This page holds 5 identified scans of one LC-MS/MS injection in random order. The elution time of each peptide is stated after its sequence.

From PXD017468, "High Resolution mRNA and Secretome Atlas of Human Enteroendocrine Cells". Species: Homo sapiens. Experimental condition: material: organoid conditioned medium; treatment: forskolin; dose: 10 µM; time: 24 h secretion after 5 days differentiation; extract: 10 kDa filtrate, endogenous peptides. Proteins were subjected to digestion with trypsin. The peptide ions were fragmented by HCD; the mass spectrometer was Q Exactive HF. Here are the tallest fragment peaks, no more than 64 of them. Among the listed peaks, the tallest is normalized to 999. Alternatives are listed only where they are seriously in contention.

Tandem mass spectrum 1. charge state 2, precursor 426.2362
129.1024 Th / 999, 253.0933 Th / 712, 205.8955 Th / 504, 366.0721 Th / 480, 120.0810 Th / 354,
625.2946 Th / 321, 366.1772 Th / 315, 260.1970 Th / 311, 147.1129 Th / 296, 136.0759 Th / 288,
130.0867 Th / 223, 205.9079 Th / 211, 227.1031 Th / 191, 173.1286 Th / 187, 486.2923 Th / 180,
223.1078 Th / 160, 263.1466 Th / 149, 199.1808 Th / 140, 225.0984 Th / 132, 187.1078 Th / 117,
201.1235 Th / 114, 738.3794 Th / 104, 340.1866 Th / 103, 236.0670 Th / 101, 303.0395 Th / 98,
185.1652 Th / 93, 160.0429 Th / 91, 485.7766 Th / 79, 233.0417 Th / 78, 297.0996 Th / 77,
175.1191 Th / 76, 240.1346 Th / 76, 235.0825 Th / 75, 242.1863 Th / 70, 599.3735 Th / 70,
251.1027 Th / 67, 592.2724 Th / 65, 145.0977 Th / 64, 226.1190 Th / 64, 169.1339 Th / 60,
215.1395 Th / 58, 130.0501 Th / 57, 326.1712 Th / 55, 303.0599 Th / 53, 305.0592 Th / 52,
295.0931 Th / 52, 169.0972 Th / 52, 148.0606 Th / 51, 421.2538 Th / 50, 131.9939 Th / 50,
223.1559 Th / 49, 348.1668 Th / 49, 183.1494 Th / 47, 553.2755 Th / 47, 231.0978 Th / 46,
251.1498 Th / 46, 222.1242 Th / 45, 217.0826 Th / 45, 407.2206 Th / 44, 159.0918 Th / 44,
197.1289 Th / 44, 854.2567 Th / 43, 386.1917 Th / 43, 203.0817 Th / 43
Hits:
- DHLPELK (fairly high, 90%)
Marked peaks:
129.1024 Th / 999 [y1-H2O], 253.0933 Th / 712 [b2], 205.8955 Th / 504 [unknown], 366.0721 Th / 480 [unknown], 120.0810 Th / 354 [unknown],
625.2946 Th / 321 [unknown], 366.1772 Th / 315 [b3], 260.1970 Th / 311 [y2], 147.1129 Th / 296 [y1], 136.0759 Th / 288 [unknown],
130.0867 Th / 223 [y1-NH3], 205.9079 Th / 211 [unknown], 227.1031 Th / 191 [unknown], 173.1286 Th / 187 [unknown], 486.2923 Th / 180 [y4],
223.1078 Th / 160 [unknown], 263.1466 Th / 149 [unknown], 199.1808 Th / 140 [unknown], 225.0984 Th / 132 [a2], 187.1078 Th / 117 [unknown],
201.1235 Th / 114 [unknown], 738.3794 Th / 104 [unknown], 340.1866 Th / 103 [internal-LPE], 236.0670 Th / 101 [unknown], 303.0395 Th / 98 [unknown],
185.1652 Th / 93 [unknown], 160.0429 Th / 91 [unknown], 485.7766 Th / 79 [unknown], 233.0417 Th / 78 [unknown], 297.0996 Th / 77 [unknown],
175.1191 Th / 76 [unknown], 240.1346 Th / 76 [unknown], 235.0825 Th / 75 [b2-H2O], 242.1863 Th / 70 [y2-H2O], 599.3735 Th / 70 [y5],
251.1027 Th / 67 [unknown], 592.2724 Th / 65 [b5], 145.0977 Th / 64 [unknown], 226.1190 Th / 64 [unknown], 169.1339 Th / 60 [unknown],
215.1395 Th / 58 [unknown], 130.0501 Th / 57 [unknown], 326.1712 Th / 55 [unknown], 303.0599 Th / 53 [unknown], 305.0592 Th / 52 [unknown],
295.0931 Th / 52 [unknown], 169.0972 Th / 52 [unknown], 148.0606 Th / 51 [unknown], 421.2538 Th / 50 [unknown], 131.9939 Th / 50 [unknown],
223.1559 Th / 49 [unknown], 348.1668 Th / 49 [b3-H2O], 183.1494 Th / 47 [unknown], 553.2755 Th / 47 [unknown], 231.0978 Th / 46 [unknown],
251.1498 Th / 46 [unknown], 222.1242 Th / 45 [unknown], 217.0826 Th / 45 [unknown], 407.2206 Th / 44 [unknown], 159.0918 Th / 44 [unknown],
197.1289 Th / 44 [unknown], 854.2567 Th / 43 [unknown], 386.1917 Th / 43 [unknown], 203.0817 Th / 43 [unknown]
Eluted at 26.9 min

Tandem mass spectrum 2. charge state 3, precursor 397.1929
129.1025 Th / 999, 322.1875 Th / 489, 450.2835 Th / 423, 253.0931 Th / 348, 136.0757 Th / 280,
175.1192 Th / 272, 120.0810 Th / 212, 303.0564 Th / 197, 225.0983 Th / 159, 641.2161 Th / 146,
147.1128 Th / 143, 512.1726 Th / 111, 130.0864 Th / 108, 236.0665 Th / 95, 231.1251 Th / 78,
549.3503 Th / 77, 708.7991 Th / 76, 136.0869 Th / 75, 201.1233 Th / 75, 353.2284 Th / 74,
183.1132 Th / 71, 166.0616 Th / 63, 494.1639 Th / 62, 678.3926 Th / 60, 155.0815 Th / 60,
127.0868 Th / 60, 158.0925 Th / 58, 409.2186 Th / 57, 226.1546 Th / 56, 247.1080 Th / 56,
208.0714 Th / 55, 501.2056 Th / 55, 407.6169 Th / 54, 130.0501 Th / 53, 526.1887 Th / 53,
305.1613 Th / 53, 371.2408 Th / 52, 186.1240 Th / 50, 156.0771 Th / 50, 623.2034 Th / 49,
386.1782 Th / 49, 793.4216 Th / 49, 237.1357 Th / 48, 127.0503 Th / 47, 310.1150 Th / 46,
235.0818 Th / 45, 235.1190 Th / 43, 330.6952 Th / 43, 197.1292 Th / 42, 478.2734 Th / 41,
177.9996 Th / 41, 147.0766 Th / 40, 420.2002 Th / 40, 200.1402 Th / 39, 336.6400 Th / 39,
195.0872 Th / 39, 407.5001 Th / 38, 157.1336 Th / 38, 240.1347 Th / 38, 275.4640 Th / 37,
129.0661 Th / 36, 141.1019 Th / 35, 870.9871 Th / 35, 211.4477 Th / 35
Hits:
- DHGSDEVKFR (high, 99%)
Marked peaks:
129.1025 Th / 999 [unknown], 322.1875 Th / 489 [y2], 450.2835 Th / 423 [y3], 253.0931 Th / 348 [b2], 136.0757 Th / 280 [unknown],
175.1192 Th / 272 [y1], 120.0810 Th / 212 [imm. F], 303.0564 Th / 197 [unknown], 225.0983 Th / 159 [a2], 641.2161 Th / 146 [b6],
147.1128 Th / 143 [unknown], 512.1726 Th / 111 [b5], 130.0864 Th / 108 [unknown], 236.0665 Th / 95 [unknown], 231.1251 Th / 78 [unknown],
549.3503 Th / 77 [y4], 708.7991 Th / 76 [unknown], 136.0869 Th / 75 [unknown], 201.1233 Th / 75 [unknown], 353.2284 Th / 74 [unknown],
183.1132 Th / 71 [unknown], 166.0616 Th / 63 [unknown], 494.1639 Th / 62 [b5-H2O], 678.3926 Th / 60 [y5], 155.0815 Th / 60 [unknown],
127.0868 Th / 60 [unknown], 158.0925 Th / 58 [y1-NH3], 409.2186 Th / 57 [unknown], 226.1546 Th / 56 [unknown], 247.1080 Th / 56 [unknown],
208.0714 Th / 55 [unknown], 501.2056 Th / 55 [unknown], 407.6169 Th / 54 [unknown], 130.0501 Th / 53 [unknown], 526.1887 Th / 53 [unknown],
305.1613 Th / 53 [y2-NH3], 371.2408 Th / 52 [unknown], 186.1240 Th / 50 [unknown], 156.0771 Th / 50 [unknown], 623.2034 Th / 49 [b6-H2O],
386.1782 Th / 49 [unknown], 793.4216 Th / 49 [y6], 237.1357 Th / 48 [unknown], 127.0503 Th / 47 [b2++], 310.1150 Th / 46 [b3],
235.0818 Th / 45 [b2-H2O], 235.1190 Th / 43 [unknown], 330.6952 Th / 43 [y5-H2O++], 197.1292 Th / 42 [unknown], 478.2734 Th / 41 [unknown],
177.9996 Th / 41 [unknown], 147.0766 Th / 40 [unknown], 420.2002 Th / 40 [unknown], 200.1402 Th / 39 [unknown], 336.6400 Th / 39 [unknown],
195.0872 Th / 39 [internal-HG], 407.5001 Th / 38 [unknown], 157.1336 Th / 38 [unknown], 240.1347 Th / 38 [unknown], 275.4640 Th / 37 [unknown],
129.0661 Th / 36 [unknown], 141.1019 Th / 35 [unknown], 870.9871 Th / 35 [unknown], 211.4477 Th / 35 [unknown]
Eluted at 20.2 min

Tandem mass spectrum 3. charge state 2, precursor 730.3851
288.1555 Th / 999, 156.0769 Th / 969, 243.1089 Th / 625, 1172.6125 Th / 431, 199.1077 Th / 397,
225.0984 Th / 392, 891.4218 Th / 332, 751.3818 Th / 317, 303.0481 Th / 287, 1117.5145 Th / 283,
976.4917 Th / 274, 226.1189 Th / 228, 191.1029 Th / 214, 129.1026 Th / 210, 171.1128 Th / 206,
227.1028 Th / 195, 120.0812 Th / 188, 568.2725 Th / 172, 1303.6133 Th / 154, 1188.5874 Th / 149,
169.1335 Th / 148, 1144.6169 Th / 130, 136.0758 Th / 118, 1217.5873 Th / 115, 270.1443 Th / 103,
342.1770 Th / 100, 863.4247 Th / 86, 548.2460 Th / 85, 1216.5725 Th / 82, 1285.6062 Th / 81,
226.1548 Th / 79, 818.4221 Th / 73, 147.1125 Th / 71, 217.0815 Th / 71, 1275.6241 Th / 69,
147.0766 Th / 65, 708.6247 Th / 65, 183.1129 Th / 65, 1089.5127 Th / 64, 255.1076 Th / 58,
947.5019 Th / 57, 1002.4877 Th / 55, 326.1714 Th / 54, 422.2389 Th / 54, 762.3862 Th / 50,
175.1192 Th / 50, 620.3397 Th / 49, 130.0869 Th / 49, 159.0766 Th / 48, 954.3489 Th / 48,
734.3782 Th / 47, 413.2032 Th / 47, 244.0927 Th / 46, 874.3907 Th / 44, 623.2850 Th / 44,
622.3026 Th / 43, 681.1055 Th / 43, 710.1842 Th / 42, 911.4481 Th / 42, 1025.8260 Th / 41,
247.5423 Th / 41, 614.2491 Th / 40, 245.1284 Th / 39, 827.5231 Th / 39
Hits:
- KPEPPAMPQPVPTA (high, 99%)
Marked peaks:
288.1555 Th / 999 [y3], 156.0769 Th / 969 [unknown], 243.1089 Th / 625 [unknown], 1172.6125 Th / 431 [b11], 199.1077 Th / 397 [unknown],
225.0984 Th / 392 [unknown], 891.4218 Th / 332 [unknown], 751.3818 Th / 317 [b7], 303.0481 Th / 287 [unknown], 1117.5145 Th / 283 [unknown],
976.4917 Th / 274 [b9], 226.1189 Th / 228 [unknown], 191.1029 Th / 214 [y2], 129.1026 Th / 210 [unknown], 171.1128 Th / 206 [unknown],
227.1028 Th / 195 [unknown], 120.0812 Th / 188 [unknown], 568.2725 Th / 172 [unknown], 1303.6133 Th / 154 [unknown], 1188.5874 Th / 149 [unknown],
169.1335 Th / 148 [unknown], 1144.6169 Th / 130 [a11], 136.0758 Th / 118 [unknown], 1217.5873 Th / 115 [y12-NH3], 270.1443 Th / 103 [y3-H2O],
342.1770 Th / 100 [unknown], 863.4247 Th / 86 [unknown], 548.2460 Th / 85 [unknown], 1216.5725 Th / 82 [unknown], 1285.6062 Th / 81 [unknown],
226.1548 Th / 79 [b2], 818.4221 Th / 73 [unknown], 147.1125 Th / 71 [unknown], 217.0815 Th / 71 [unknown], 1275.6241 Th / 69 [unknown],
147.0766 Th / 65 [unknown], 708.6247 Th / 65 [unknown], 183.1129 Th / 65 [unknown], 1089.5127 Th / 64 [unknown], 255.1076 Th / 58 [unknown],
947.5019 Th / 57 [unknown], 1002.4877 Th / 55 [unknown], 326.1714 Th / 54 [unknown], 422.2389 Th / 54 [internal-PQPV], 762.3862 Th / 50 [unknown],
175.1192 Th / 50 [unknown], 620.3397 Th / 49 [b6], 130.0869 Th / 49 [unknown], 159.0766 Th / 48 [unknown], 954.3489 Th / 48 [unknown],
734.3782 Th / 47 [unknown], 413.2032 Th / 47 [unknown], 244.0927 Th / 46 [unknown], 874.3907 Th / 44 [unknown], 623.2850 Th / 44 [internal-PEPPAM],
622.3026 Th / 43 [internal-PPAMPQ], 681.1055 Th / 43 [unknown], 710.1842 Th / 42 [unknown], 911.4481 Th / 42 [unknown], 1025.8260 Th / 41 [unknown],
247.5423 Th / 41 [unknown], 614.2491 Th / 40 [unknown], 245.1284 Th / 39 [unknown], 827.5231 Th / 39 [unknown]
Eluted at 34.5 min

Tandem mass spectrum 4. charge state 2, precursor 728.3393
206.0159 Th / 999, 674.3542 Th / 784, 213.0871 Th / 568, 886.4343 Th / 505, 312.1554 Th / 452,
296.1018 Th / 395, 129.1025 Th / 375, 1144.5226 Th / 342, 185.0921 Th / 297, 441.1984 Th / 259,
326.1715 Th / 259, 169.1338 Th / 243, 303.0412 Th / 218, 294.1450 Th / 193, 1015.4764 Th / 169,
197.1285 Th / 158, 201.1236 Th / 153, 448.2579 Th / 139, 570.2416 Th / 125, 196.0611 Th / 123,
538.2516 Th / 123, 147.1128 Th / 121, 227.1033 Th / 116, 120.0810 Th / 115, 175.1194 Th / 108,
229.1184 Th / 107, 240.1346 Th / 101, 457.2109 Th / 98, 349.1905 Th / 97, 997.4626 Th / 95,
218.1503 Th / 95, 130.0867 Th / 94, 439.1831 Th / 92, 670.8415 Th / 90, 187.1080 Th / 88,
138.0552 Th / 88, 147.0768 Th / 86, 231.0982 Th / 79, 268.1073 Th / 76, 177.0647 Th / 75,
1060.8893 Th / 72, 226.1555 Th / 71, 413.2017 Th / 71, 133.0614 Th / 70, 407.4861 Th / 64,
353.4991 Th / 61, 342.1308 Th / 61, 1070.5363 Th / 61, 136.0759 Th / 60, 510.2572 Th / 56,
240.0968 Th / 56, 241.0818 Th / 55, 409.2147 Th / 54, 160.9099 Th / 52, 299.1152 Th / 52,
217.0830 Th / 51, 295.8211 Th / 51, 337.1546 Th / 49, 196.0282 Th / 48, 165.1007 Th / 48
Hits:
- DPVEEPDPEVMAK (high, 99%)
Marked peaks:
206.0159 Th / 999 [unknown], 674.3542 Th / 784 [y6], 213.0871 Th / 568 [b2], 886.4343 Th / 505 [y8], 312.1554 Th / 452 [b3],
296.1018 Th / 395 [unknown], 129.1025 Th / 375 [y1-H2O], 1144.5226 Th / 342 [y10], 185.0921 Th / 297 [a2], 441.1984 Th / 259 [b4],
326.1715 Th / 259 [internal-PVE], 169.1338 Th / 243 [internal-PV-CO], 303.0412 Th / 218 [unknown], 294.1450 Th / 193 [b3-H2O], 1015.4764 Th / 169 [y9],
197.1285 Th / 158 [internal-PV], 201.1236 Th / 153 [y2-NH3], 448.2579 Th / 139 [y4], 570.2416 Th / 125 [b5], 196.0611 Th / 123 [unknown],
538.2516 Th / 123 [internal-PDPEV], 147.1128 Th / 121 [y1], 227.1033 Th / 116 [internal-EP], 120.0810 Th / 115 [unknown], 175.1194 Th / 108 [unknown],
229.1184 Th / 107 [internal-VE], 240.1346 Th / 101 [unknown], 457.2109 Th / 98 [internal-PEVM], 349.1905 Th / 97 [y3], 997.4626 Th / 95 [y9-H2O],
218.1503 Th / 95 [y2], 130.0867 Th / 94 [y1-NH3], 439.1831 Th / 92 [internal-EPDP], 670.8415 Th / 90 [unknown], 187.1080 Th / 88 [unknown],
138.0552 Th / 88 [unknown], 147.0768 Th / 86 [unknown], 231.0982 Th / 79 [unknown], 268.1073 Th / 76 [unknown], 177.0647 Th / 75 [unknown],
1060.8893 Th / 72 [unknown], 226.1555 Th / 71 [unknown], 413.2017 Th / 71 [a4], 133.0614 Th / 70 [unknown], 407.4861 Th / 64 [unknown],
353.4991 Th / 61 [unknown], 342.1308 Th / 61 [internal-EPD], 1070.5363 Th / 61 [unknown], 136.0759 Th / 60 [unknown], 510.2572 Th / 56 [unknown],
240.0968 Th / 56 [unknown], 241.0818 Th / 55 [unknown], 409.2147 Th / 54 [unknown], 160.9099 Th / 52 [unknown], 299.1152 Th / 52 [unknown],
217.0830 Th / 51 [unknown], 295.8211 Th / 51 [unknown], 337.1546 Th / 49 [unknown], 196.0282 Th / 48 [unknown], 165.1007 Th / 48 [unknown]
Eluted at 33.2 min

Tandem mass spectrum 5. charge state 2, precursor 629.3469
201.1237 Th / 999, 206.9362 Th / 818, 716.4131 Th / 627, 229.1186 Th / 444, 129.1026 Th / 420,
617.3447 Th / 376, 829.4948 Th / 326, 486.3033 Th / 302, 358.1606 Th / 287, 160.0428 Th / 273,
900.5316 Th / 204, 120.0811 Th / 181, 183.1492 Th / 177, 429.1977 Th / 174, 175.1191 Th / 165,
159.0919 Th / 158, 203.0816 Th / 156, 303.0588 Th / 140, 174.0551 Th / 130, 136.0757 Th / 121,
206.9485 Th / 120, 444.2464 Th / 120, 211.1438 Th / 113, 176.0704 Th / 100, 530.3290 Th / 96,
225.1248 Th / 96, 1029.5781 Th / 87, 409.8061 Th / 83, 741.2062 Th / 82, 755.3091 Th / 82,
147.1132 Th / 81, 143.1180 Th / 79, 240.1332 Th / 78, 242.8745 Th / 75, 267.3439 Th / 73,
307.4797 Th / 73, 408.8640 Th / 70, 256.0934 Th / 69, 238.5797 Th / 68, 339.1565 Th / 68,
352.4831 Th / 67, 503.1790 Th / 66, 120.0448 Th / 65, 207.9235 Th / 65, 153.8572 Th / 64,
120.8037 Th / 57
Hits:
- DLEALVMPTLR (high, 99%)
Marked peaks:
201.1237 Th / 999 [a2], 206.9362 Th / 818 [unknown], 716.4131 Th / 627 [y6], 229.1186 Th / 444 [b2], 129.1026 Th / 420 [unknown],
617.3447 Th / 376 [y5], 829.4948 Th / 326 [y7], 486.3033 Th / 302 [y4], 358.1606 Th / 287 [b3], 160.0428 Th / 273 [unknown],
900.5316 Th / 204 [y8], 120.0811 Th / 181 [unknown], 183.1492 Th / 177 [unknown], 429.1977 Th / 174 [b4], 175.1191 Th / 165 [y1],
159.0919 Th / 158 [unknown], 203.0816 Th / 156 [unknown], 303.0588 Th / 140 [unknown], 174.0551 Th / 130 [unknown], 136.0757 Th / 121 [unknown],
206.9485 Th / 120 [unknown], 444.2464 Th / 120 [unknown], 211.1438 Th / 113 [unknown], 176.0704 Th / 100 [unknown], 530.3290 Th / 96 [unknown],
225.1248 Th / 96 [unknown], 1029.5781 Th / 87 [y9], 409.8061 Th / 83 [unknown], 741.2062 Th / 82 [unknown], 755.3091 Th / 82 [unknown],
147.1132 Th / 81 [unknown], 143.1180 Th / 79 [unknown], 240.1332 Th / 78 [unknown], 242.8745 Th / 75 [unknown], 267.3439 Th / 73 [unknown],
307.4797 Th / 73 [unknown], 408.8640 Th / 70 [unknown], 256.0934 Th / 69 [unknown], 238.5797 Th / 68 [unknown], 339.1565 Th / 68 [unknown],
352.4831 Th / 67 [unknown], 503.1790 Th / 66 [unknown], 120.0448 Th / 65 [unknown], 207.9235 Th / 65 [unknown], 153.8572 Th / 64 [unknown],
120.8037 Th / 57 [unknown]
Eluted at 63.1 min